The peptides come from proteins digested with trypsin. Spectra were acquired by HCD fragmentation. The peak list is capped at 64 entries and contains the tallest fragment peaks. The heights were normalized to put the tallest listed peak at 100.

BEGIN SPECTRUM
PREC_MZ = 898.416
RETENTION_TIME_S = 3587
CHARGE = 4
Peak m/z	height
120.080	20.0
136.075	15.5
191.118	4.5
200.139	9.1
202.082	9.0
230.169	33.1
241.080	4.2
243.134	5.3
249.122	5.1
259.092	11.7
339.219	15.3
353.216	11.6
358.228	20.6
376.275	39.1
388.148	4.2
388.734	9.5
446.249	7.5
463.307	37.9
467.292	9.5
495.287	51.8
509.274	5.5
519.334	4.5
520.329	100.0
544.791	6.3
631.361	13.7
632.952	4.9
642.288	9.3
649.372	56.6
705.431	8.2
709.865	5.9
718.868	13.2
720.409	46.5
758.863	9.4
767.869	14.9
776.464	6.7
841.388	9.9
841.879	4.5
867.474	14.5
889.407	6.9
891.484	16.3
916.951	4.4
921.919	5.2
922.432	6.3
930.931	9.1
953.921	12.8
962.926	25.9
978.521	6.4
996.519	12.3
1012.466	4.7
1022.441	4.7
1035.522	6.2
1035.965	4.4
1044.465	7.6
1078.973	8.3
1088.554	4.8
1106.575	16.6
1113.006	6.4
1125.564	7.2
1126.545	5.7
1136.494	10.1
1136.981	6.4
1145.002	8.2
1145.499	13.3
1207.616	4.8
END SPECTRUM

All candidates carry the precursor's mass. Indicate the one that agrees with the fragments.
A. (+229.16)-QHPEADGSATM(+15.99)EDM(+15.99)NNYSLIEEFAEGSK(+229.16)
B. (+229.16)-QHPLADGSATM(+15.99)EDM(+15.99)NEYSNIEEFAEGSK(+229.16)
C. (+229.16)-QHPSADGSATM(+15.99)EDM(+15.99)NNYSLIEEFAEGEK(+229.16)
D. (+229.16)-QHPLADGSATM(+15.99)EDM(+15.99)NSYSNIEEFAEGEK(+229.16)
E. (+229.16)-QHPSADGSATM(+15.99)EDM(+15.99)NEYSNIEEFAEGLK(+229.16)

Select B ((+229.16)-QHPLADGSATM(+15.99)EDM(+15.99)NEYSNIEEFAEGSK(+229.16)).

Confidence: almost certain
Fragment annotation:
120.080: Imm-F
136.075: Imm-Y
202.082: int. SN
230.169: intact tag
241.080: int. EE-H2O
243.134: int. IE
259.092: int. EE
353.216: b4++
358.228: b1+
376.275: y1+
388.734: b5++
446.249: b6++
463.307: y2+
467.292: a2+
495.287: b2+
509.274: b8-H2O++
520.329: y3+
544.791: b9-H2O++
631.361: y4-H2O+
649.372: y4+
705.431: b4+
720.409: y5+
776.464: b5+
867.474: y6+
891.484: b6+
996.519: y7+
1106.575: b9+
1125.564: y8+
1207.616: b10+